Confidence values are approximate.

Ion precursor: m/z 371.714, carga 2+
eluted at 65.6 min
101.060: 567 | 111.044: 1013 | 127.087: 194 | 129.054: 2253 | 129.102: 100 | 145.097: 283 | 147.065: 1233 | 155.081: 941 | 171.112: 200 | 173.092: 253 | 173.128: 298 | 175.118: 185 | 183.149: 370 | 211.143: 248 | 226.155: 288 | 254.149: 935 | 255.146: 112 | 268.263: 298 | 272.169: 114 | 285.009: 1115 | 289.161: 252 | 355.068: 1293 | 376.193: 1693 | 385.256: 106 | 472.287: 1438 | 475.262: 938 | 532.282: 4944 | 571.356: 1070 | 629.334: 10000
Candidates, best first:
  LPGVSGGR, probability 99%
Modified residues: none; Formula: C31H55N11O10; Calculated mass: 741.4133 Da; Share of listed intensity explained: 63%; Bond coverage: 6 of 7; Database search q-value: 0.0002; From protein: Hsp20/alpha crystallin superfamily protein (ACA1_209250, L8GZP5); Position in protein: 364-371; Taxon: Acanthamoeba castellanii
Fragment matches: [(127.087, "internal-PG-CO"), (155.081, "internal-PG"), (175.118, "y1"), (183.149, "a2"), (211.143, "b2"), (254.149, "internal-PGV"), (289.161, "y3"), (376.193, "y4"), (475.262, "y5"), (532.282, "y6"), (629.334, "y7")]

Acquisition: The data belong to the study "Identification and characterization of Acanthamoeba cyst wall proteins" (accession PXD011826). The analysed material came from Acanthamoeba castellanii str. Neff. Experimental condition: strain: Neff; material: purified mature cyst walls. Enzymatic digestion was performed using trypsin.